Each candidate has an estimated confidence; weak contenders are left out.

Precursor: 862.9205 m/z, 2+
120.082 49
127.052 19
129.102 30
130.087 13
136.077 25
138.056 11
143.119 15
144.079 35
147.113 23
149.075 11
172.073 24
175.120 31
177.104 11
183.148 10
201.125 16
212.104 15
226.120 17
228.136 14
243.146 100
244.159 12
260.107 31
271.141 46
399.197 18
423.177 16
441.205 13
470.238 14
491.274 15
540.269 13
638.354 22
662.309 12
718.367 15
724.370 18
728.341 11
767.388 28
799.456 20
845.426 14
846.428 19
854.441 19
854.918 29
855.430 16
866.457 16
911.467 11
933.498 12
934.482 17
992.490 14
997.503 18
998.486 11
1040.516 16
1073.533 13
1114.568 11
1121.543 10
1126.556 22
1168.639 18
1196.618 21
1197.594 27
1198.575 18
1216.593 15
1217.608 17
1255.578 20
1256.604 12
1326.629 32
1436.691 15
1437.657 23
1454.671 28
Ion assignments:
120.08 Imm-F
129.10 y1-H2O
130.09 y1-NH3
144.08 a1
147.11 y1
172.07 b1
228.14 int(VQ)
243.15 a2
271.14 b2
399.20 b3
470.24 b4
491.27 y5
638.35 y6
767.39 y7
866.46 y8
997.50 y9
1126.56 y10
1255.58 y11
1326.63 y12
1436.69 y13-H2O
1437.66 y13-NH3
1454.67 y13
Leading candidate: (cam)-NVQAEEMVEFSSGLK
ID confidence: 0.90
Mods: carbamidomethylation on the N-terminus
Elemental formula: C73H117N19O27S
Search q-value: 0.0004
From protein: ATP synthase F(1) complex subunit alpha, mitochondrial (ATP5F1A, P25705)
Position in protein: 89-103
Organism: Homo sapiens
Residues whose order the peaks leave open: S11-L14

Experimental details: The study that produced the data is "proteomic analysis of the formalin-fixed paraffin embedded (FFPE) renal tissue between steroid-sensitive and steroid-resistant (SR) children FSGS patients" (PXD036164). Organism(s): Homo sapiens. The sample: material: kidney biopsy, formalin-fixed paraffin-embedded; clinical group: focal segmental glomerulosclerosis (children). Proteins were cut into peptides with trypsin. Fragmentation by HCD; spectra measured on Q Exactive HF.